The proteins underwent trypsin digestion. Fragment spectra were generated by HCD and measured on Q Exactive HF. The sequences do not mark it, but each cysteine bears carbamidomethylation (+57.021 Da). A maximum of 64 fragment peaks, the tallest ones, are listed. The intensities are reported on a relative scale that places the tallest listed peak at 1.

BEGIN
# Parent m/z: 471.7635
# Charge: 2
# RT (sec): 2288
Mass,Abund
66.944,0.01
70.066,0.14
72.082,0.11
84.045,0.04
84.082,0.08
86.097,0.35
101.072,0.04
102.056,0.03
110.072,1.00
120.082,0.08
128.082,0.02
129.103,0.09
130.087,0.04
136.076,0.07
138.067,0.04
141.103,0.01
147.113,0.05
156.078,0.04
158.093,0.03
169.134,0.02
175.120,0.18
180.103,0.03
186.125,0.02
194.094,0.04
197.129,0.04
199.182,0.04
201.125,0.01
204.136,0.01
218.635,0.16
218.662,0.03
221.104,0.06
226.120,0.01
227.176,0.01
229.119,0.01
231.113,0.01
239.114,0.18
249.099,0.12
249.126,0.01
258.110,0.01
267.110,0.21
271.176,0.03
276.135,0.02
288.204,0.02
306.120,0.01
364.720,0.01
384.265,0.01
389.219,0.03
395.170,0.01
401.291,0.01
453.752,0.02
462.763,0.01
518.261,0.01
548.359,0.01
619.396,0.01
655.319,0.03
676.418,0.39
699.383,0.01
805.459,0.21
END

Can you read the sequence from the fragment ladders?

The precursor is at m/z 471.7635, its charge is 2+, and its neutral mass is 941.512 Da.

y ions in order from the C-terminus, measured from water plus a proton (19.018):
y1 175.120: +156.102 = R
y2 288.204: +113.084 = L/I
y3 401.291: +113.087 = L/I
y4 548.359: +147.068 = F
y5 619.396: +71.037 = A
y6 676.418: +57.022 = G
y7 805.459: +129.041 = E
MH+ minus the last y ion: 137.06 = H

b series (read from the N-terminus; start 1.007, a proton):
b2 267.110: +266.103 = a gap (could be E + H, in either order)
b? 395.170: +128.060 = a gap (could be Q, or A + G, in either order)
b? 655.319: +260.149 = a gap (could be F + L/I, in either order)
Step from the final b ion to the whole peptide (MH+ - H2O): 269.19 = a gap (could be L/I + R, in either order)

For the matched peptide, HEGAFLIR, the calculated mass is 941.508 Da. The steps do not tell L from I, so the letters chosen there are not shown by the ladders.

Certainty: near certain
Fragment annotation: 175.120 -> y1, 288.204 -> y2, 401.291 -> y3, 548.359 -> y4, 619.396 -> y5, 676.418 -> y6, 805.459 -> y7, 267.110 -> b2, 395.170 -> b4, 655.319 -> b6, 158.093 -> y1-NH3, 271.176 -> y2-NH3, 384.265 -> y3-NH3, 249.099 -> b2-H2O, 306.120 -> b3-H2O, 239.114 -> a2, 462.763 -> parent-H2O++, 199.182 -> internal LI-CO, 227.176 -> internal LI, 258.110 -> internal EGA, 276.135 -> internal GAF, 389.219 -> internal GAFL, 84.045 -> E-H2O immonium, 86.097 -> L/I immonium, 102.056 -> E immonium, 110.072 -> H immonium, 120.082 -> F immonium